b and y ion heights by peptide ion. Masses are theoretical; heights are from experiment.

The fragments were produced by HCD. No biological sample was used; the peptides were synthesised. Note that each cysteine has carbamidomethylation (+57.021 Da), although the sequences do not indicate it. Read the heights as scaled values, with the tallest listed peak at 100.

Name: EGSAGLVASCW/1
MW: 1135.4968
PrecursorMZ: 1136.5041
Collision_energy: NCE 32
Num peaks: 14
187.071 7 b2
205.097 10 y1
274.103 12 b3
345.140 14 b4
365.128 100 y2
402.162 40 b5
452.160 31 y3
515.246 98 b6
523.197 19 y4
614.314 57 b7
622.265 24 y5
685.352 33 b8
772.384 10 b9
932.414 7 b10

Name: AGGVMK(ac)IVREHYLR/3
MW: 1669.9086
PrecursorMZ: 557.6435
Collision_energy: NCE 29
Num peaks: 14
129.066 6 b2
175.119 3 y1
186.087 7 b3
285.156 5 b4
437.238 4 y6^2+
451.266 3 y3
486.772 7 y7^2+
543.314 14 y8^2+
588.325 2 y4
628.367 30 y9^2+
693.887 100 y10^2+
743.422 9 y11^2+
771.932 42 y12^2+
800.443 63 y13^2+

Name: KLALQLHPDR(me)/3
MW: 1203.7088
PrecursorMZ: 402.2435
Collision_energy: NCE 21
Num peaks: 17
189.135 13 y1
201.111 3 y3^2+
242.186 3 b2
269.640 8 y4^2+
326.182 3 y5^2+
390.212 8 y6^2+
401.214 64 y3
402.758 24 b7^2+
446.754 19 y7^2+
482.272 88 y8^2+
508.798 5 b9^2+
538.273 18 y4
538.814 100 y9^2+
554.366 3 b5
651.357 9 y5
667.450 10 b6
779.416 5 y6

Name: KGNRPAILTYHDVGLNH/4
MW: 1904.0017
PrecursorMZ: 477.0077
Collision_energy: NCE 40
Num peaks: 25
156.077 100 y1
270.120 29 y2
312.682 2 b6^2+
369.224 6 b7^2+
383.204 3 y3
396.193 11 y7^2+
417.903 2 b11^3+
425.767 7 b8^2+
440.225 21 y4
456.246 8 b12^3+
476.290 7 b9^2+
477.725 2 y8^2+
539.294 13 y5
557.822 4 b10^2+
592.976 2 y16^3+
624.358 4 b6
626.352 2 b11^2+
654.321 13 y6
683.865 8 b12^2+
737.442 5 b7
761.910 2 b14^2+
791.379 4 y7
850.526 3 b8
951.573 4 b9
1114.637 2 b10

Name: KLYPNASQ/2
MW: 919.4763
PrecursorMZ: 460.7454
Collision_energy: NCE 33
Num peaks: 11
147.076 100 y1
234.108 36 y2
242.186 13 b2
405.250 53 b3
419.188 7 y4
502.302 9 b4
516.241 30 y5
616.345 27 b5
679.305 7 y6
687.382 17 b6
774.414 17 b7

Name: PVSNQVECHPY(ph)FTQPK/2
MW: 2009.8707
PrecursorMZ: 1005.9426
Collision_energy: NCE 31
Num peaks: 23
147.113 7 y1
197.128 16 b2
244.166 100 y2
284.160 11 b3
398.203 13 b4
473.272 12 y4
526.262 23 b5
620.340 5 y5
625.330 15 b6
696.276 3 b11^2+
754.373 12 b7
769.810 5 b12^2+
864.366 4 y13^2+
884.363 22 b14^2+
907.882 32 y14^2+
914.404 5 b8
960.423 76 y7
1051.463 44 b9
1097.482 14 y8
1257.512 14 y9
1386.555 14 y10
1485.623 12 y11
1767.720 6 b14

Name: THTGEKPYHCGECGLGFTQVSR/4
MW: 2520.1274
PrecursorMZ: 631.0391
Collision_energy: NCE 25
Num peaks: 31
175.119 9 y1
239.114 22 b2
262.151 15 y2
295.666 24 y5^2+
340.162 7 b3
361.219 33 y3
369.201 20 y6^2+
397.711 4 y7^2+
489.278 54 y4
519.878 4 b13^3+
526.226 2 b5
538.886 26 b14^3+
576.580 17 b15^3+
590.326 91 y5
595.587 22 b16^3+
623.279 7 y16^3+
644.610 7 b17^3+
654.321 2 b6
678.293 9 b18^3+
699.299 9 b12^2+
720.979 4 b19^3+
737.394 35 y6
779.314 4 b13^2+
794.416 100 y7
807.825 91 b14^2+
864.367 46 b15^2+
892.878 76 b16^2+
964.521 4 y9
966.412 22 b17^2+
1016.936 4 b18^2+
1080.965 4 b19^2+

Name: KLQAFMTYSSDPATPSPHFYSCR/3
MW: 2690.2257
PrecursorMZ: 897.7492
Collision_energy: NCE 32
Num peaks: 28
175.119 8 y1
335.150 4 y2
370.245 7 b3
422.182 6 y3
435.190 8 y6^2+
483.716 36 y7^2+
527.232 5 y8^2+
575.759 36 y9^2+
585.245 19 y4
588.350 13 b5
626.282 18 y10^2+
636.800 5 b11^2+
710.327 27 y12^2+
719.391 13 b6
732.313 22 y5
820.439 14 b7
869.372 13 y6
966.425 33 y7
983.502 12 b8
986.928 5 y17^2+
1053.457 13 y8
1070.534 4 b9
1150.510 100 y9
1251.557 15 y10
1272.593 31 b11
1322.595 7 y11
1419.647 15 y12
1440.683 5 b13